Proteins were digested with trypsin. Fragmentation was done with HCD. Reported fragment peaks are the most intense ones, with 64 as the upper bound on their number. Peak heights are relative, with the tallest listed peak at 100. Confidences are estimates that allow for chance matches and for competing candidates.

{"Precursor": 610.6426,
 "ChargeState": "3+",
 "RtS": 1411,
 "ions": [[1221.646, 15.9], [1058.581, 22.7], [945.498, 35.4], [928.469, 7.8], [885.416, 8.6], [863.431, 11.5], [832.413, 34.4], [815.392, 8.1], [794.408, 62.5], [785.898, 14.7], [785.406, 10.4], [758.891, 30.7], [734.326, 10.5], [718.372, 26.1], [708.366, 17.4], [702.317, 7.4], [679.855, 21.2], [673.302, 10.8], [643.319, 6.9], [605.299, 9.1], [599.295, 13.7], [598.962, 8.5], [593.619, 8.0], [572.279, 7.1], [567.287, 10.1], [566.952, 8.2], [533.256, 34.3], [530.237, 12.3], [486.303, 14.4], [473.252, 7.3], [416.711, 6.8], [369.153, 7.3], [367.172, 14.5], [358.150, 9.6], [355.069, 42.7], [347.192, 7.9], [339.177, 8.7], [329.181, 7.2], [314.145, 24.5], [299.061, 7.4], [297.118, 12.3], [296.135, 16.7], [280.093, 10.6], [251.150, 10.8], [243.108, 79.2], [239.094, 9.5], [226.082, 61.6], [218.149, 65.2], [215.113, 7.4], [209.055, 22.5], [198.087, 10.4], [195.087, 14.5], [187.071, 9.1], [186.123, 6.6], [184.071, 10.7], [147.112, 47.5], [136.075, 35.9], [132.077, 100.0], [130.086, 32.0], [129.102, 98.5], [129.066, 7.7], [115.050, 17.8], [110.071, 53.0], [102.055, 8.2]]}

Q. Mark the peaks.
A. 147.112 [y(1) +K]; 218.149 [y(2) +A]; 347.192 [y(3) +E]; 533.256 [y(5) +GE]; 718.372 [y(7) +GK]; 832.413 [y(8) +N]; 416.711 [y(8)^2]; 945.498 [y(9) +L]; 473.252 [y(9)^2]; 1058.581 [y(10) +I]; 1221.646 [y(11) +Y]; 679.855 [y(12)^2 +H]; 708.366 [y(13)^2 +G]; 758.891 [y(14)^2 +T]; 794.408 [y(15)^2 +A]; 243.108 [b(2) +NQ]; 314.145 [b(3) +A]; 885.416 [b(8)]; 129.102 [y(1)-18]; 130.086 [y(1)-17]; 329.181 [y(3)-18]; 815.392 [y(8)-17]; 928.469 [y(9)-17]; 785.406 [y(15)-18^2]; 785.898 [y(15)-17^2]; 226.082 [b(2)-17]; 296.135 [b(3)-18]; 297.118 [b(3)-17]; 215.113 [a(2)]; 186.123 [internal GK]; 187.071 [internal GE]; 195.087 [internal GH]; 358.150 [internal GHY]; 367.172 [internal ATGH]; 102.055 [Imm-E]; 110.071 [Imm-H]; 136.075 [Imm-Y]

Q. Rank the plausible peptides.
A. NQATGHYILNGKGEEAK
Certainty: confident, 99%
Close rivals: none close

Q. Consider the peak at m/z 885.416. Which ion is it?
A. At m/z 885.416 the ion is b(8), which denotes the first 8 residues (NQATGHYI), charge 1+.